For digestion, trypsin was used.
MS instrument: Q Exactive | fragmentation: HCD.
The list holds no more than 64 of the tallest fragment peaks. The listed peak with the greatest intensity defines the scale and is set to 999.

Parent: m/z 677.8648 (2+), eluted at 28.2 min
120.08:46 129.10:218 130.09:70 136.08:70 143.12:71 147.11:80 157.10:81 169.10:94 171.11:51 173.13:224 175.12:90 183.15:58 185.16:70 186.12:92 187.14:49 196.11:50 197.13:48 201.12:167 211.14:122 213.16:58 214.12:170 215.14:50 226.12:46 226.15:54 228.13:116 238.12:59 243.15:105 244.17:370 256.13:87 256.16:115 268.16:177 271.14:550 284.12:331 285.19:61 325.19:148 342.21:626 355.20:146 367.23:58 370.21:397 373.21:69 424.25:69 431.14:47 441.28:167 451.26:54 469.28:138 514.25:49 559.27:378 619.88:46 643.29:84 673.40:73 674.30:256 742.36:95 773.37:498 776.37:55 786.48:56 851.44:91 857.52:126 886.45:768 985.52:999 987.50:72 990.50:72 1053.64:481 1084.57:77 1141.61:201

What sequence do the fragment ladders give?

A precursor at m/z 677.8648 with charge 2+ means a neutral mass of 1353.715 Da.

Reading the y ions from the C-terminus, with water plus a proton (19.018) as the start:
y1 147.11: +128.09 = K
y2 244.17: +97.06 = P
y3 373.21: +129.04 = E
y ion 559.27: +186.06 = possibly W, or A + D, or E + G (order not shown)
y ion 674.30: +115.03 = perhaps D
y ion 773.37: +99.07 = V
y ion 886.45: +113.08 = L/I
y ion 985.52: +99.07 = V
y ion 1141.61: +156.09 = possibly R, or G + V (order not shown)
Taking the last y ion from MH+ leaves 213.11 = possibly G + R, or N + V (order not shown)

b series, N-terminal residue first, counted from a proton (1.007):
b ion 214.12: +213.11 = possibly G + R, or N + V (order not shown)
b ion 271.14: +57.02 = G
b ion 370.21: +99.07 = V
b ion 469.28: +99.07 = V

Together the steps give (213.11 Da)GVVLV(115.03 Da)(186.06 Da)EPK, with each open stretch written as its mass. Mass does not tell L from I, so L stands for either.

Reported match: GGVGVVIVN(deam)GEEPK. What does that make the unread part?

The gap of 213.11 is GGV, calculated 213.111.
The gap of 115.03 is N(deam), calculated 115.027.
The gap of 186.06 is GE, calculated 186.064.
Peptide mass: 1353.714 Da (calculated).

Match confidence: confident, 99%
Peak assignments:
m/z 985.52: y9+
m/z 886.45: y8+
m/z 342.21: a5+
m/z 271.14: b4+
m/z 773.37: y7+
m/z 370.21: b5+
m/z 559.27: y5+
m/z 244.17: y2+
m/z 674.30: y6+
m/z 129.10: y1-H2O+
m/z 1141.61: y11+
m/z 214.12: b3+
m/z 441.28: a6+
m/z 355.20: y3-H2O+
m/z 469.28: b6+
m/z 256.16: VGV internal
m/z 243.15: a4+
m/z 186.12: a3+
m/z 157.10: GV internal
m/z 147.11: y1+
m/z 130.09: y1-NH3+
m/z 185.16: VI-CO internal
m/z 373.21: y3+
m/z 213.16: VI internal
m/z 451.26: b6-H2O+
m/z 226.15: y2-H2O+
m/z 196.11: b3-H2O+
m/z 431.14: N(deam)GEE internal